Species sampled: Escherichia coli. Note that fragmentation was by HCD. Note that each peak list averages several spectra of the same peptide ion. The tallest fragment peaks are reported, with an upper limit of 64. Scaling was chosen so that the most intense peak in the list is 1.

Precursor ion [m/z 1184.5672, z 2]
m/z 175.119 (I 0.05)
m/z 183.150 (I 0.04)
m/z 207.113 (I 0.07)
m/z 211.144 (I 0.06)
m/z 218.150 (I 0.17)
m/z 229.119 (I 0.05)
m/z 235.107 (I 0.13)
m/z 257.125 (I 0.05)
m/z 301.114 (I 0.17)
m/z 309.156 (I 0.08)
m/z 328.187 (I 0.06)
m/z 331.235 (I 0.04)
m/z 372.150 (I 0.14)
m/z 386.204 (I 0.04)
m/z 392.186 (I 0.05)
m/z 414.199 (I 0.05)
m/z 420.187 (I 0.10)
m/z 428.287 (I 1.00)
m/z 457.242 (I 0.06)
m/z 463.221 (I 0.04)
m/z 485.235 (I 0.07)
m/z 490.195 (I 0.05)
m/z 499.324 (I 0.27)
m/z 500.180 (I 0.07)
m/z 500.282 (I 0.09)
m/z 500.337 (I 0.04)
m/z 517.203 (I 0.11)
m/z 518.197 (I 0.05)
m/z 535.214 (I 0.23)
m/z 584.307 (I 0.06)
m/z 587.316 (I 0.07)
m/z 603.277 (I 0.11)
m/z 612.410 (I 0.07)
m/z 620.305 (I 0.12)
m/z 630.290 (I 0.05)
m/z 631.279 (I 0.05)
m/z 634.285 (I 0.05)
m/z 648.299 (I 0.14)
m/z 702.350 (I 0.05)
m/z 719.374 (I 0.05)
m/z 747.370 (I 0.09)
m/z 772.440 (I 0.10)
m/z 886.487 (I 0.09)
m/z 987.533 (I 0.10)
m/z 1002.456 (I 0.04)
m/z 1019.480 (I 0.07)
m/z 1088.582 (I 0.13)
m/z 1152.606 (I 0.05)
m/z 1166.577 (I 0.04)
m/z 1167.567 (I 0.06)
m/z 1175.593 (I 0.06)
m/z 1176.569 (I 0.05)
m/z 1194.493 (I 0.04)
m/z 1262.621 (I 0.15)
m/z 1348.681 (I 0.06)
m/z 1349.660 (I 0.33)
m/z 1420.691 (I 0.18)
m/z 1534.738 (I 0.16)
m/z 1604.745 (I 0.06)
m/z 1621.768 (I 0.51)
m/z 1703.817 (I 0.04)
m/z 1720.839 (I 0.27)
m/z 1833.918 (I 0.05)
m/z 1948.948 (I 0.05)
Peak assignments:
ion	m/z
y2	218.150
y3	331.235
y4	428.287
y5	499.324
y6	612.410
y7	772.440
y8	886.487
y9	987.533
y10	1088.582
y11	1262.621
y12	1349.660
y13	1420.691
y14	1534.738
y15	1621.768
y16	1720.839
y17	1833.918
y18	1948.948
b2	235.107
b4	420.187
b5	535.214
b6	648.299
b7	747.370
b10	1019.480
y15-NH3	1604.745
y16-NH3	1703.817
b5-H2O	517.203
b6-H2O	630.290
b6-NH3	631.279
b10-NH3	1002.456
a2	207.113
a6	620.305
a7	719.374
int. PL-CO	183.150
int. PL	211.144
int. DI	229.119
int. AGQ	257.125
int. GQD	301.114
int. DIV	328.187
int. AGQD	372.150
int. GQDI	414.199
Plausible peptides: {"YAGQDIVSNASC[+71.0371]TTNC[+57.0215]LAPLAK": 0.99}
Mods: propionamide on C12 and carbamidomethylation on C16 | Formula: C99H162N28O35S2 | Calculated mass: 2367.1199 Da | Matched intensity: 80% | Cleavages seen: 18 of 21 | Species: Escherichia coli